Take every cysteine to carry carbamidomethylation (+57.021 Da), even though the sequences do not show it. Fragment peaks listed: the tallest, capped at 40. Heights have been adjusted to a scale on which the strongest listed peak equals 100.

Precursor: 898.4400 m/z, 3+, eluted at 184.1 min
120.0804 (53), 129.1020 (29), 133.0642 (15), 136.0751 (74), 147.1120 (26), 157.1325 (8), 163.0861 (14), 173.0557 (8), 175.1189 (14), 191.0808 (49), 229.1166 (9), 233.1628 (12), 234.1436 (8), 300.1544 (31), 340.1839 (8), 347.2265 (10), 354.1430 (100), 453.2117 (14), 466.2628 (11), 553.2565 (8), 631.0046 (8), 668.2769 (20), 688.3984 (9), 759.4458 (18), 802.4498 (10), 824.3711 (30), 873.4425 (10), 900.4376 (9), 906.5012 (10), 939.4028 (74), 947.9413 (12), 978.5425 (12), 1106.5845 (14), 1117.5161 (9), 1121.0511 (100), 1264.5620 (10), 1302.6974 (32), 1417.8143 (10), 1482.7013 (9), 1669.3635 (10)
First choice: [Carbamyl]-FYVPPTQEDGVDPVEAFAQNVLSK, probability 0.90
Modifications: carbamylation on the N-terminus
Elemental formula: C122H181N29O40
Theoretical neutral mass: 2692.3021 Da
Mass error: -1.4 ppm
Share of listed intensity explained: 66%
Backbone bonds with an ion: 10 of 23
Taxon: Homo sapiens
Measured neutral mass: 2692.298 Da
Annotation: 1121.0511 is y21^2 | 354.1430 is b2 | 136.0751 is immonium Y | 120.0804 is immonium F | 191.0808 is b1 | 1302.6974 is y12 | 300.1544 is int VEA | 129.1020 is y1-18 | 147.1120 is y1 | 163.0861 is a1 | 1106.5845 is y10 | 453.2117 is b3 | 906.5012 is y8 | 347.2265 is y3 | 900.4376 is y17-18^2 | 229.1166 is int VE | 688.3984 is y6 | 553.2565 is int PPTQE | 234.1436 is y2 | 173.0557 is int DG

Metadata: Sample: Homo sapiens. Conditions of this sample: run type: fraction series; strain: HEK293; material: cells; dose: 1 mg peptide; fraction: 01. Protease: trypsin. Fragmentation used: HCD.